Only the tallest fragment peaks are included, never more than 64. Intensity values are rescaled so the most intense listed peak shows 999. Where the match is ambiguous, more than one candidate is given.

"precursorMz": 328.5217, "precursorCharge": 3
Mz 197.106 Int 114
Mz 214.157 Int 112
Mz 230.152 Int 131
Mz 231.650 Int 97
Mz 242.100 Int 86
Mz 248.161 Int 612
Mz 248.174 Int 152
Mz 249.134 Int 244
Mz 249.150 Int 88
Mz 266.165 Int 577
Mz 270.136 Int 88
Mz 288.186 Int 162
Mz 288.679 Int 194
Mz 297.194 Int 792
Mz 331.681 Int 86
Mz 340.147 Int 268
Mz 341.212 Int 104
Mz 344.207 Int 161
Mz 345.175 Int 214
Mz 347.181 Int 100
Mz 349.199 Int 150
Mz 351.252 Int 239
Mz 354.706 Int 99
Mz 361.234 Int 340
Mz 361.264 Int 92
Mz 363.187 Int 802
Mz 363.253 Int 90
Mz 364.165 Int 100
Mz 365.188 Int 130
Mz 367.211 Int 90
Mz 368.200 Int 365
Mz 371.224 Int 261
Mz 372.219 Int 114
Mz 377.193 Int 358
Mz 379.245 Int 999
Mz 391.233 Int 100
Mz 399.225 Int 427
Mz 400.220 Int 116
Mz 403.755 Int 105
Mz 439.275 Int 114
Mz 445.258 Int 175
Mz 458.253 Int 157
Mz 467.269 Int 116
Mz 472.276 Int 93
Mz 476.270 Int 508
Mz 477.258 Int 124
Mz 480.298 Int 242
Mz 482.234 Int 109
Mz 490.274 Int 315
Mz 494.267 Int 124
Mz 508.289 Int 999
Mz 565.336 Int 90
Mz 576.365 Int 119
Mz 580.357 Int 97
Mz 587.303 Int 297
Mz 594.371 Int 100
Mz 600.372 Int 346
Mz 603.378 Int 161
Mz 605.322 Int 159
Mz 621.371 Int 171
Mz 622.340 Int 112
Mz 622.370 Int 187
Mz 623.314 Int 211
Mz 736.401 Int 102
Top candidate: HKIEIDTK (secure)
Molecular formula: C43H74N12O14
Calculated mass: 982.5447 Da
Intensity explained: 47%
Cleavages seen: 5 of 7
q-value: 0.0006
Observed mass: 982.543 Da
Order taken from the database: H1-K2, T7-K8
Explained peaks:
y2 248.16
y3 363.19
y4 476.27
y5 605.32
b2 266.17
b3 379.25
b4 508.29
b5 621.37
b6 736.40
y2-H2O 230.15
y3-H2O 345.18
y4-H2O 458.25
y5-H2O 587.30
b2-NH3 249.13
b3-H2O 361.23
b4-H2O 490.27
a3 351.25

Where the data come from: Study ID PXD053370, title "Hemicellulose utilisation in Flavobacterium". Species: Flavobacterium sp. F52. Experimental condition: strain: DSM2064 (UW101); material: whole cells; medium: minimal A medium with xyloglucan. Digestion: trypsin. Which instrument? Orbitrap Fusion.